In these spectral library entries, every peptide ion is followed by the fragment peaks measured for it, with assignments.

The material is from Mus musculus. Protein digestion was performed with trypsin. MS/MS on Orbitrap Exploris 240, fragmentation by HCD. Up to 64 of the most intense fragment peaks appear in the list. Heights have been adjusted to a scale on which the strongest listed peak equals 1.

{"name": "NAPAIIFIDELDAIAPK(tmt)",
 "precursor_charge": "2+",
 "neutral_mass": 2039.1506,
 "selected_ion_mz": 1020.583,
 "mzs": [110.07, 115.09, 120.08, 133.06, 136.08, 138.05, 141.10, 158.09, 169.10, 183.15, 186.09, 188.16, 201.12, 212.10, 227.60, 230.17, 240.13, 245.08, 252.13, 254.19, 261.16, 282.18, 283.14, 298.18, 326.18, 337.15, 354.18, 358.16, 367.27, 376.27, 395.26, 422.24, 429.25, 435.17, 439.27, 450.23, 456.26, 467.26, 473.33, 523.34, 526.35, 528.37, 542.33, 544.22, 544.36, 580.34, 618.31, 657.31, 657.45, 677.38, 709.42, 728.49, 731.39, 733.34, 770.45, 806.47, 843.51, 956.60, 972.50, 1027.57, 1085.64, 1200.67, 1313.75, 1460.81],
 "intensities": [0.096, 0.032, 0.188, 0.034, 0.061, 0.043, 0.094, 0.066, 0.409, 0.034, 0.055, 0.026, 0.028, 0.039, 0.028, 0.249, 0.028, 0.050, 0.034, 0.079, 0.048, 0.361, 0.119, 0.029, 0.032, 0.081, 0.187, 0.044, 0.053, 0.249, 0.114, 0.040, 0.043, 0.041, 0.064, 0.066, 0.033, 0.087, 1.000, 0.056, 0.043, 0.029, 0.086, 0.049, 0.456, 0.036, 0.030, 0.030, 0.106, 0.120, 0.050, 0.180, 0.035, 0.030, 0.031, 0.077, 0.107, 0.036, 0.026, 0.026, 0.033, 0.049, 0.049, 0.052],
 "assignment": ["", "", "immonium F", "", "", "", "internal AP-CO", "a2+", "internal AP", "", "b2+", "", "", "", "", "tag ion", "internal APA", "internal DE", "", "", "internal IF", "internal PAI", "b3+", "", "a4+", "b4-NH3+", "b4+", "internal IDE", "", "y1+", "internal PAII", "", "", "", "a5+", "b5-NH3+", "", "b5+", "y2+", "", "y3-H2O+", "", "internal PAIIF", "", "y3+", "b6+", "", "", "y4+", "", "", "y5+", "", "", "", "", "y6+", "y7+", "", "", "y8+", "y9+", "y10+", "y11+"]}
Chance of being right: 0.99

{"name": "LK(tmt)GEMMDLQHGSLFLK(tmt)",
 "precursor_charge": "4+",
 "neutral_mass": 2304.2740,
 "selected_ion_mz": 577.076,
 "mzs": [110.07, 120.08, 136.08, 159.08, 159.09, 175.12, 186.12, 187.07, 195.09, 199.11, 227.10, 230.17, 268.17, 315.21, 315.26, 326.17, 330.27, 342.13, 343.25, 355.07, 376.28, 386.26, 408.77, 417.28, 433.30, 447.31, 456.34, 463.31, 471.35, 472.80, 473.33, 489.36, 490.32, 506.32, 515.82, 528.37, 544.33, 549.36, 601.35, 605.38, 606.39, 629.42, 636.43, 639.40, 643.36, 649.39, 657.41, 664.38, 672.42, 686.37, 714.43, 728.45, 749.51, 756.44, 773.47, 788.46, 836.54, 892.42, 893.57, 981.53, 982.54, 996.60, 997.60, 1030.62],
 "intensities": [0.686, 0.684, 0.284, 0.074, 0.122, 0.129, 0.110, 0.143, 0.082, 0.132, 0.300, 0.907, 0.083, 0.086, 0.101, 0.083, 0.114, 0.095, 0.281, 0.130, 1.000, 0.424, 0.091, 0.109, 0.140, 0.078, 0.092, 0.172, 0.286, 0.257, 0.178, 0.438, 0.089, 0.594, 0.141, 0.175, 0.130, 0.166, 0.077, 0.077, 0.092, 0.141, 0.324, 0.125, 0.441, 0.113, 0.272, 0.078, 0.187, 0.087, 0.089, 0.095, 0.170, 0.374, 0.078, 0.073, 0.126, 0.078, 0.387, 0.082, 0.226, 0.123, 0.209, 0.137],
 "assignment": ["immonium H", "immonium F", "", "", "", "", "", "", "", "", "", "tag ion", "", "", "", "", "", "", "", "", "y1+", "", "", "", "", "", "", "", "b2+", "", "", "y2+", "", "", "y7++", "b3+", "internal K(tmt)GE", "", "", "", "", "a4+", "y3+", "b4-H2O+", "", "", "b4+", "", "", "", "", "", "y4+", "", "", "b5+", "y5+", "", "y6+", "", "", "", "", "y7+"]}
Chance of being right: 0.99